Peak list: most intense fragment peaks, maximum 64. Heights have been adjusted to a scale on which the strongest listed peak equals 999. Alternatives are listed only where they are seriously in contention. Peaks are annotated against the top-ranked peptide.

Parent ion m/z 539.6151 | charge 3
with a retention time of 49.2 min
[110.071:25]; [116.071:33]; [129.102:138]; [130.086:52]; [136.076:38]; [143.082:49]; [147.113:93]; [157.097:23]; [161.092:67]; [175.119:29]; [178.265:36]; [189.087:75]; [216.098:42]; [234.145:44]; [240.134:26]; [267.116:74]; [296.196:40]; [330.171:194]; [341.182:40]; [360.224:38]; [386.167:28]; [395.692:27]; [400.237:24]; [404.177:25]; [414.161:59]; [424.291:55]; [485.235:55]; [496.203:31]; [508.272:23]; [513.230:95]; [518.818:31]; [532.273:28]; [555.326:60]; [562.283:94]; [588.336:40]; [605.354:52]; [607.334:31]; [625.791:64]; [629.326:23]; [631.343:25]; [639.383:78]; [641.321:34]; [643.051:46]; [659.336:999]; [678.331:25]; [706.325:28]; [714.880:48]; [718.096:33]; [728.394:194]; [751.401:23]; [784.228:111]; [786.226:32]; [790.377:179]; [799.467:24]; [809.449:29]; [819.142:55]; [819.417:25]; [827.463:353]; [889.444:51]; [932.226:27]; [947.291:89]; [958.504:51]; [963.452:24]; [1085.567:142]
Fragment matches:
147.113	y1
360.224	y3
562.283	y5
659.336	y6
330.171	y6++
790.377	y7
395.692	y7++
889.444	y8
1085.567	y10
607.334	y11++
714.880	y13++
189.087	b2
404.177	b4
532.273	b5
629.326	b6
728.394	b7
827.463	b8
958.504	b9
129.102	y1-H2O
130.086	y1-NH3
641.321	y6-H2O
386.167	b4-H2O
809.449	b8-H2O
161.092	a2
799.467	a8
216.098	int. SQ
296.196	int. PVV
414.161	int. PSDN
424.291	int. KPVV
513.230	int. PSDNV
Shortlist:
- STSQKPVVMPSDNVK, 0.99
Mods: none
Chemical formula: C68H117N19O24S
Precursor error: -0.3 ppm
Explained intensity: 70%
Protein match: RNA-binding protein SGN1 (SGN1, P40561)
Organism: Saccharomyces cerevisiae
Observed mass: 1615.823 Da

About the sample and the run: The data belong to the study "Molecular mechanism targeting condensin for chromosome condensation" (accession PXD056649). The sample was sourced from Saccharomyces cerevisiae. The sample: material: recombinant full-length Sgo1 with condensin holo-complex; treatment: BS3 crosslinking; extract: gel band, GluC then trypsin digest. The peptides come from proteins digested with trypsin. Acquisition instrument: Orbitrap Fusion Lumos.